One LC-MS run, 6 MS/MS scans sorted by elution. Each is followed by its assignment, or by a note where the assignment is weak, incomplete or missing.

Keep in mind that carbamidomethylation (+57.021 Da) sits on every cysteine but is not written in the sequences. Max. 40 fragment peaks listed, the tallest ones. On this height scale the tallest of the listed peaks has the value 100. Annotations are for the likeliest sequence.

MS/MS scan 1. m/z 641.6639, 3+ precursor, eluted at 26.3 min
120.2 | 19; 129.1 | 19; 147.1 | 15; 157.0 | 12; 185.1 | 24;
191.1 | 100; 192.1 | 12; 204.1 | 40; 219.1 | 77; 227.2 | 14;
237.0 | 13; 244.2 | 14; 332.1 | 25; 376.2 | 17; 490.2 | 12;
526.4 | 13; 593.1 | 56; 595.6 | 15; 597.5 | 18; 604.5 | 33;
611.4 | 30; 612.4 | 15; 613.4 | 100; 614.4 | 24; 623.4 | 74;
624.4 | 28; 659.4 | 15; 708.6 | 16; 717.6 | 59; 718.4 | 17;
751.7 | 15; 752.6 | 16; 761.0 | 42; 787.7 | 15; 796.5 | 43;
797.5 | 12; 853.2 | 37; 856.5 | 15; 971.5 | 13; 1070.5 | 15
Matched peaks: y1 = 147.1, y2 = 204.1, y4 = 376.2, y8 = 856.5, y9 = 971.5, y10 = 1070.5, y11++ = 604.5, y14++ = 761.0, y15++ = 796.5, y16++ = 853.2, b2 = 219.1, b3 = 332.1, b17+++ = 593.1, y1-H2O = 129.1, a2 = 191.1, y5 or b5 = 490.2, y13++ or b13++ = 717.6
Likeliest peptide: AFLASPEHVN[Deamidated]RPINGN[Deamidated]GK
Certainty: 0.90
Monoisotopic mass: 1921.9646 Da
Precursor mass error: +2.7 ppm

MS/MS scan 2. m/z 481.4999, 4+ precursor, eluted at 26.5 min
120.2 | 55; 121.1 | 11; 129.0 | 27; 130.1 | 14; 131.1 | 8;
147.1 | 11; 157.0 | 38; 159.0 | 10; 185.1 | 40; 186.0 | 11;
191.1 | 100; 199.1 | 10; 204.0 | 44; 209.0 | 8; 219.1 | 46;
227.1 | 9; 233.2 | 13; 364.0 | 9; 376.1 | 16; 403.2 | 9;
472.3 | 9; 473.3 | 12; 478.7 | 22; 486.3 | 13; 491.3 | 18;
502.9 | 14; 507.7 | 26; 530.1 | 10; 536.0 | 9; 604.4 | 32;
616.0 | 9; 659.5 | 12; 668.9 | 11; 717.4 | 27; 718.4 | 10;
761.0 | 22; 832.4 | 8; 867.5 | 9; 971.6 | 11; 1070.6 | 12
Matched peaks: y1 = 147.1, y2 = 204.0, y4 = 376.1, y5 = 491.3, y9 = 971.6, y9++ = 486.3, y10 = 1070.6, y10++ = 536.0, y12++ = 668.9, y14++ = 761.0, y14+++ = 507.7, b2 = 219.1, b4 = 403.2, y1-H2O = 129.0, a2 = 191.1, y13+++ or b13+++ = 478.7, y11++ or y6 = 604.4, imm. F = 120.2
Likeliest peptide: AFLASPEHVNRPIN[Deamidated]GN[Deamidated]GK
Certainty: 0.95
Monoisotopic mass: 1921.9646 Da
Precursor mass error: +3.0 ppm
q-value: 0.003

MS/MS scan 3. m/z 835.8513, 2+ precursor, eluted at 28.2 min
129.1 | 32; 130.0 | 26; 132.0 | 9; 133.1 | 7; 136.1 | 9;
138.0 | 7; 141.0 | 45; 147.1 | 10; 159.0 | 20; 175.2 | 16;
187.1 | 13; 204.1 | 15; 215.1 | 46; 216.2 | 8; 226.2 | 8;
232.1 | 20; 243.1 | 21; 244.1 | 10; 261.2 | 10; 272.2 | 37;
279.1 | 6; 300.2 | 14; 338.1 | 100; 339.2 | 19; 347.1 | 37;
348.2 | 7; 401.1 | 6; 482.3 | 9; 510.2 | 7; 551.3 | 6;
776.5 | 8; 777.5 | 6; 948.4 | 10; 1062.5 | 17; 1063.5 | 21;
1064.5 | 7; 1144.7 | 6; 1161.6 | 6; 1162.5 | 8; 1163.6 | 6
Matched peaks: y1 = 175.2, y7 = 776.5, y9 = 948.4, y10 = 1062.5, y11 = 1161.6, b3 = 347.1, b4 = 510.2, y2-NH3 = 215.1, a2 = 204.1, a4 = 482.3, b2 or y2 = 232.1, imm. Y = 136.1, y7 iso1 = 777.5
Likeliest peptide: CAN[Deamidated]YVNGN[Deamidated]MENAVGR
Certainty: 0.45
Runners-up: CAN[Deamidated]YVNGNMEN[Deamidated]AVGR - 0.30; CAN[Deamidated]YVN[Deamidated]GNMENAVGR - 0.25
The doubt is over which residue is modified.

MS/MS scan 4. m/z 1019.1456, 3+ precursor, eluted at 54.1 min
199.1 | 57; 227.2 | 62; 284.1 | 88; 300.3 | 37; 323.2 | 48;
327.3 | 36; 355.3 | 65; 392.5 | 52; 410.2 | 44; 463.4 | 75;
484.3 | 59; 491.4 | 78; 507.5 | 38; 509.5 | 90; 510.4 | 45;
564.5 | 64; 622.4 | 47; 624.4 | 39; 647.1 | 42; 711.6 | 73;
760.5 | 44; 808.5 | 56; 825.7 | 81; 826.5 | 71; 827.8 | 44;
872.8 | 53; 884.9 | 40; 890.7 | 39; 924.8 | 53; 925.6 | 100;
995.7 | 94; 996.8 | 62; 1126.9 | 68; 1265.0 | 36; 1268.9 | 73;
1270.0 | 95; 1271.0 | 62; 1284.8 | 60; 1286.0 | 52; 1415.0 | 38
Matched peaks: y4 = 507.5, y5 = 564.5, y6 = 711.6, y7 = 825.7, y8 = 924.8, y9 = 995.7, y10 = 1126.9, y12 = 1284.8, y17++ = 884.9, b2 = 227.2, b8 = 890.7, b13-H2O = 1268.9, y9 iso1 = 996.8
Likeliest peptide: EPNSVLLHPNGGAPEGAEGTMAVNFGNMDK picked at isotope +2
Certainty: 0.80
Runners-up: anything else - 0.20

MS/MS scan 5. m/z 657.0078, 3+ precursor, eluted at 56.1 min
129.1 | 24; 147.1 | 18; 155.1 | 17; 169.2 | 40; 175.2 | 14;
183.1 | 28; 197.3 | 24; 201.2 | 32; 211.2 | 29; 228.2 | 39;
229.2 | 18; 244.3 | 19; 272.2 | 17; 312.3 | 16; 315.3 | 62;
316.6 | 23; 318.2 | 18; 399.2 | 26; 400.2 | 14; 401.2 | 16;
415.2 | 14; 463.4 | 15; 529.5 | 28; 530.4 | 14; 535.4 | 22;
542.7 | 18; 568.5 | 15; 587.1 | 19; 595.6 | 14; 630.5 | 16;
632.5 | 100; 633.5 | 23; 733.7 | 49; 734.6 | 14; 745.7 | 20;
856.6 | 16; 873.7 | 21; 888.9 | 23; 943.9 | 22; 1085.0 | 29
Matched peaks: y1 = 147.1, y3 = 315.3, y5 = 535.4, y6 = 632.5, y7 = 733.7, y9 = 943.9, b3 = 272.2, y1-H2O = 129.1, y2-NH3 = 201.2, b2-H2O = 155.1, a3 = 244.3, y6 iso1 = 633.5, y7 iso1 = 734.6
Likeliest peptide: GN[Deamidated]VLNLNGAGDPLTPGYPAK
Certainty: 0.40
Runners-up: GNVLNLN[Deamidated]GAGDPLTPGYPAK - 0.40; GNVLN[Deamidated]LNGAGDPLTPGYPAK - 0.05

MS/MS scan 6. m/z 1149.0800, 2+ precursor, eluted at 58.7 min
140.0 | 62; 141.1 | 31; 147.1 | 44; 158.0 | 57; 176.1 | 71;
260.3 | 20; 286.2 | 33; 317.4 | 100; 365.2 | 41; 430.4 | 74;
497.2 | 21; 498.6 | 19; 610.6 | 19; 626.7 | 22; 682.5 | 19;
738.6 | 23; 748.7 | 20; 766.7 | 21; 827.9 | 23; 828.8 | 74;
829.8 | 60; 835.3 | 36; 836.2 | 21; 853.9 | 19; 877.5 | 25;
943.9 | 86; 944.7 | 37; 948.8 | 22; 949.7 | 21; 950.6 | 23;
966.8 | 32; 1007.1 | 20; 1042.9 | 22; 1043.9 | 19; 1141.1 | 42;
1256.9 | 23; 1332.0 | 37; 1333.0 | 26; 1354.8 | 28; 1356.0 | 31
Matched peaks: y1 = 147.1, y2 = 260.3, y3 = 317.4, y4 = 430.4, y8 = 828.8, y9 = 943.9, y10 = 1042.9, y12 = 1332.0, y15++ = 835.3, b3 = 286.2, b9 = 966.8, b12 = 1354.8, y6-NH3 = 626.7, b7-H2O = 748.7, b9-H2O = 948.8, a7 = 738.6, b7 or y14++ = 766.7, y9 iso1 = 944.7, y12 iso1 = 1333.0
Likeliest peptide: N[Deamidated]GLLTEHSICEVN[Deamidated]GQNVIGLK
Certainty: 0.85
Runners-up: anything else - 0.15
Monoisotopic mass: 2296.1369 Da
Precursor mass error: +3.7 ppm
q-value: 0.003

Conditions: Organism(s): Sus scrofa domesticus. Extracellular vesicles isolated from seminal plasma by differential ultracentrifugation and 0.22 µm filtration; lysed in 8 M urea, reduced, alkylated, trypsin-digested by FASP; C18 nano-LC with 12-step separation on Orbitrap Fusion, data-dependent MS/MS. Experimental condition: strain: Yorkshire; material: seminal plasma extracellular vesicles; extract: ultracentrifugation-isolated vesicles, urea lysis, FASP trypsin digest. Cleavage enzyme: trypsin. Tandem mass spectra were obtained on Orbitrap Fusion by means of HCD fragmentation. The fragment scans are low resolution (about ±0.5 m/z).